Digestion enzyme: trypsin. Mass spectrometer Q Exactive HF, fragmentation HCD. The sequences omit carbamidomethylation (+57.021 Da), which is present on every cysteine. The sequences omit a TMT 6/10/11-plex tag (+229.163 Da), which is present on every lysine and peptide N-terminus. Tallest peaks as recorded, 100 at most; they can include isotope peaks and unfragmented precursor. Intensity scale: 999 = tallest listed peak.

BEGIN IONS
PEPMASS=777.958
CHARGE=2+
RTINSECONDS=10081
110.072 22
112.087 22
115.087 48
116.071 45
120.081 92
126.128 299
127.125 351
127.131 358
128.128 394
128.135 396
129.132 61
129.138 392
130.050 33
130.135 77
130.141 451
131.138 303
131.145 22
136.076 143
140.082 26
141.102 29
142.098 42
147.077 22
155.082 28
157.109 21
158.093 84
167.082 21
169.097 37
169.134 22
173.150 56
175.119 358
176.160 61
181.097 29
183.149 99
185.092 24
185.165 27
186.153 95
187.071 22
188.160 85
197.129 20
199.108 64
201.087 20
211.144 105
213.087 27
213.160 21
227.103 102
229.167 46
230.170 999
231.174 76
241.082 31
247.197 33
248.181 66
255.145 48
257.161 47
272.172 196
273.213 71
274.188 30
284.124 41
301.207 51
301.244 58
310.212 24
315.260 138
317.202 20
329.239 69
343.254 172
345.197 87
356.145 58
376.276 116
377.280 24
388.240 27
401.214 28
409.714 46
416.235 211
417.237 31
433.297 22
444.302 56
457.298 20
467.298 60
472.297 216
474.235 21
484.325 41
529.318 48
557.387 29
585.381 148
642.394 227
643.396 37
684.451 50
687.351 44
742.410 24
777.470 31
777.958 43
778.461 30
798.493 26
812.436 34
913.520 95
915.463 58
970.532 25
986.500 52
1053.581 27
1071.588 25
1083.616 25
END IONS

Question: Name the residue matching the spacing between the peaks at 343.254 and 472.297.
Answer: Gap of 129.043 observed, consistent with residue mass 129.043 for glutamate (E).

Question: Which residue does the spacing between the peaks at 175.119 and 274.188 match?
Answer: Gap: 99.069 | Match: valine (V) | Residue mass: 99.068

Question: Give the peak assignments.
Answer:
112.087,R-NH3 immonium
126.128,reporter ion
127.125,reporter ion
127.131,reporter ion
128.128,reporter ion
128.135,reporter ion
129.132,reporter ion
129.138,reporter ion
130.135,reporter ion
130.141,reporter ion
131.138,reporter ion
131.145,reporter ion
157.109,y1-H2O
158.093,y1-NH3
175.119,y1
230.170,intact tag
231.174,intact tag 13C
257.161,y2-NH3
274.188,y2
310.212,internal PLV
315.260,a1
343.254,b1
444.302,a2
467.298,y4-NH3
472.297,b2
484.325,y4
557.387,a3
585.381,b3
642.394,y6
643.396,y6 13C
684.451,b4
777.958,p(2+)
778.461,p(2+) 13C
798.493,b5
913.520,b6
970.532,y9
1053.581,b8-H2O
1071.588,b8
1083.616,y10

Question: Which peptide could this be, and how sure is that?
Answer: {"IELVNDASPLVR": "very high, 99%"}

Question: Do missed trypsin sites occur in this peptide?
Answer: There are none.

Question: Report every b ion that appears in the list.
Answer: b1, b2, b3, b4, b5, b6 and b8.

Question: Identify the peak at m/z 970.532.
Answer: m/z 970.532: y9, the last 9 residues (VNDASPLVR), charge 1+.